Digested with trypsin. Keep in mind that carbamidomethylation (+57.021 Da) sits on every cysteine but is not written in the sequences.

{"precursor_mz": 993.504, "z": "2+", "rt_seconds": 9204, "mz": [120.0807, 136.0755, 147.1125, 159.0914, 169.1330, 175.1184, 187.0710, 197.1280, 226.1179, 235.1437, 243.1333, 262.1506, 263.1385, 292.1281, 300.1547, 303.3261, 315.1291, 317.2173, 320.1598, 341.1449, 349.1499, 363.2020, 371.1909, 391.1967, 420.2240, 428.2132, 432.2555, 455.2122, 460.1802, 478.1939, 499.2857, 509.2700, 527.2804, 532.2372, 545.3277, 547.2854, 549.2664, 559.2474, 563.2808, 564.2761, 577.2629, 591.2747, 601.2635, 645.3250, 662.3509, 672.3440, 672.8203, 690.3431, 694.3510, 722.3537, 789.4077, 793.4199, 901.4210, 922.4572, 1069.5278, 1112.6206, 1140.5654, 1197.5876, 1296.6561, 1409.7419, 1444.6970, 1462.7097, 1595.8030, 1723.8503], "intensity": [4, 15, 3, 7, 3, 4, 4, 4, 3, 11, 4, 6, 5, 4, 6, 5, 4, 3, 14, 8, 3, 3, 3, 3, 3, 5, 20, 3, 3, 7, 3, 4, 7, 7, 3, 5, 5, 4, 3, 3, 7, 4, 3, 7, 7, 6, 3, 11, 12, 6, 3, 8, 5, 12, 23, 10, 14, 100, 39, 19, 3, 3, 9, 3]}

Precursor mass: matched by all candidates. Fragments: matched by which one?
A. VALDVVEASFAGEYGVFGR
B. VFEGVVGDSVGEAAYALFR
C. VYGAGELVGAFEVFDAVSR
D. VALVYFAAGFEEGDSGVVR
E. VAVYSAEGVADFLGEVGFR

VYGAGELVGAFEVFDAVSR (C).

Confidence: confident, 99%
Labelled peaks: 1197.5876 [y11], 1296.6561 [y12], 1069.5278 [y9], 432.2555 [y4], 1409.7419 [y13], 136.0755 [immonium Y], 320.1598 [b3], 1140.5654 [y10], 922.4572 [y8], 694.3510 [y6], 690.3431 [b7], 235.1437 [a2], 1595.8030 [y15], 793.4199 [y7], 662.3509 [a7], 577.2629 [b6], 300.1547 [internal-GEL], 262.1506 [y2], 549.2664 [a6], 263.1385 [b2], 547.2854 [y5], 315.1291 [internal-GAGE], 187.0710 [internal-GE], 175.1184 [y1], 120.0807 [immonium F], 559.2474 [b6-H2O], 243.1333 [internal-EL], 292.1281 [internal-YGA], 1723.8503 [y17], 391.1967 [b4], 363.2020 [a4], 349.1499 [internal-YGAG], 789.4077 [b8], 371.1909 [internal-AGEL]